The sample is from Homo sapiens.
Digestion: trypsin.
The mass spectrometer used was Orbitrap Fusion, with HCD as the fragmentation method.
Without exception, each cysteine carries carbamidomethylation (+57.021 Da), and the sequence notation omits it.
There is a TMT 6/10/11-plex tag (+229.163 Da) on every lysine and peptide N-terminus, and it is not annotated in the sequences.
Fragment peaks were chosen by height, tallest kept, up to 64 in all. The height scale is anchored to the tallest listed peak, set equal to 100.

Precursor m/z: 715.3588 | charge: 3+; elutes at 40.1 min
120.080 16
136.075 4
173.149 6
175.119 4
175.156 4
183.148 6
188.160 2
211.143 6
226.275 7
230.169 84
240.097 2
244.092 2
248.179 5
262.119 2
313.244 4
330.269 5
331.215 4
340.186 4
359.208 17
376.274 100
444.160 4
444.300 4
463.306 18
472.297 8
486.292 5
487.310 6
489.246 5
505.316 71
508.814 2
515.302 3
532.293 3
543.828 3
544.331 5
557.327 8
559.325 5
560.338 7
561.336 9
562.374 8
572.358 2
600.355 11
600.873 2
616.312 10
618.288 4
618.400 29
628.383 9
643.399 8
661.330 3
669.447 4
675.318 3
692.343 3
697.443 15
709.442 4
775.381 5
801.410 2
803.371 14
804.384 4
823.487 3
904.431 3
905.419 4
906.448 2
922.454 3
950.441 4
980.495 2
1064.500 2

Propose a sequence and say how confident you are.
#1 GSDEGQFNEQNFVSK, probability 0.99

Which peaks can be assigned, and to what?
120.080 F immonium; 230.169 whole tag; 376.274 y(1); 463.306 y(2); 489.246 b(3); 562.374 y(3); 618.288 b(4); 675.318 b(5); 709.442 y(4); 775.381 a(6); 803.371 b(6); 823.487 y(5); 950.441 b(7)